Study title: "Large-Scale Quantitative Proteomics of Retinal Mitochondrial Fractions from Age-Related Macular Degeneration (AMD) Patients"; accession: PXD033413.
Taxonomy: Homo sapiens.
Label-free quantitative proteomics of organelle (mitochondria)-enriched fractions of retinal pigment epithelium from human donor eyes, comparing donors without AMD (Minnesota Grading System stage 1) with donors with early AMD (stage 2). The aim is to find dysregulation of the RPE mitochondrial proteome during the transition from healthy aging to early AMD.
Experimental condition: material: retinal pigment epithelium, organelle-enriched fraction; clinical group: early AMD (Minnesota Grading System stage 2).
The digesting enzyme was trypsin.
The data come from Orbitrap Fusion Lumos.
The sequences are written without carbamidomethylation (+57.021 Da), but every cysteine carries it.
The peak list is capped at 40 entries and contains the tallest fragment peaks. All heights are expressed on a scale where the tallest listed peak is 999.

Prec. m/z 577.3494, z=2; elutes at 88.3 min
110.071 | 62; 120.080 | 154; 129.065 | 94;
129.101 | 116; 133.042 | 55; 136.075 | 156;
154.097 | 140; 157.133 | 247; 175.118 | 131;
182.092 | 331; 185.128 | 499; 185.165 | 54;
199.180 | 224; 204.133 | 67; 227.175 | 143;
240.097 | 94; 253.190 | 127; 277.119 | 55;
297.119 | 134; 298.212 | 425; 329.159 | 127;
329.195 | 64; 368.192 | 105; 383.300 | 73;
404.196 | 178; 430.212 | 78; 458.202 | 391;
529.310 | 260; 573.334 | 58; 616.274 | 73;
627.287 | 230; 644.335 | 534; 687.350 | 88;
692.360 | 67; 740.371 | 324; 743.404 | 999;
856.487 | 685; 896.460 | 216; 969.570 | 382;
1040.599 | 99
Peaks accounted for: 175.118 (y(1) +R), 329.195 (y(3) +GP), 529.310 (y(5) +TV), 644.335 (y(6) +D), 743.404 (y(7) +V), 856.487 (y(8) +L), 969.570 (y(9) +L), 1040.599 (y(10) +A), 185.128 (b(2) +LA), 298.212 (b(3) +L), 157.133 (a(2)), 199.180 (LL-CO internal), 227.175 (LL internal)
Rank 1: LALLVDTVGPR, probability 0.99
PTMs: none; Chemical formula: C52H92N14O15; Calculated mass: 1152.6867 Da; Error: -2.1 ppm; Matched intensity: 56%; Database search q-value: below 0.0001; Protein: Carboxypeptidase Q (CPQ, Q9Y646); Protein positions: 67-77; Measured neutral mass: 1152.684 Da; Residues whose order the peaks leave open: T7-V8, G9-P10